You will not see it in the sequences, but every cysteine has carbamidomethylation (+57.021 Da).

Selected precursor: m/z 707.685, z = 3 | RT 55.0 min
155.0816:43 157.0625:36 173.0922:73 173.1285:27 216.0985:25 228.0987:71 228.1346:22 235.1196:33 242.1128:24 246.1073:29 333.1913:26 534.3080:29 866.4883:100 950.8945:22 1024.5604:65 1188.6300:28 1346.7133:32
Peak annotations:
b2-H2O: 155.0816
b2: 173.0922
internal QS: 216.0985
internal SSA-H2O: 228.0987
internal VQ: 228.1346
internal PH: 235.1196
b3-H2O: 242.1128
internal SSA: 246.1073
y2: 333.1913
y7: 866.4883
y9: 1024.5604
Rank 1: ATSSAMVQSAYSAPHVTVWK [tentative]
Observed mass: 2120.033 Da

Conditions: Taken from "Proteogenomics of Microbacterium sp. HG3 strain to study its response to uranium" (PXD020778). Species of origin: Microbacterium sp. Sample details: strain: HG3. Peptides were produced with trypsin as the protease. Instrument used: Q Exactive HF.